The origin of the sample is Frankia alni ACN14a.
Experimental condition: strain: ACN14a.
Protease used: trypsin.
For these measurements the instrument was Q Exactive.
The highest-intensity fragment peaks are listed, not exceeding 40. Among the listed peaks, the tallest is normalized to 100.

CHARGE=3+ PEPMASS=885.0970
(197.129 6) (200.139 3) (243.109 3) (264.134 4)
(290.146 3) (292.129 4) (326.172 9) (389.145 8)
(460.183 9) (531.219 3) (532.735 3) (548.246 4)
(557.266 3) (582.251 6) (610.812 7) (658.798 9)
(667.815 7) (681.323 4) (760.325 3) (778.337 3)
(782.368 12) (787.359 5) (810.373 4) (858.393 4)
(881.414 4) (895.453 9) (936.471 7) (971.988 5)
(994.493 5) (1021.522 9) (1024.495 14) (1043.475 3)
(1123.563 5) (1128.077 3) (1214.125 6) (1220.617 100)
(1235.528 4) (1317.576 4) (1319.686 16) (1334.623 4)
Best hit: QYNAATESQAGNVVPVEITVYEDR
Certainty: 99%
Monoisotopic mass: 2652.2667 Da
Precursor mass error: +0.9 ppm
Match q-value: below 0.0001
Source protein: Large ribosomal subunit protein uL11 (rplK, Q0RRT6)
Protein positions: 44-67
Assigned peaks: y2 290.15, y4 582.25, y5 681.32, y6 782.37, y7 895.45, y8 1024.50, y9 1123.56, y10 1220.62, y10^2+ 610.81, y11 1319.69, b2 292.13, b5 548.25, b7 778.34, b12 1235.53, y18-17^2+ 994.49, b3-17 389.15, b4-17 460.18, b5-17 531.22, b7-18 760.33, b13-17 1317.58, a2 264.13, int. VP 197.13, int. AGN 243.11, int. PVE 326.17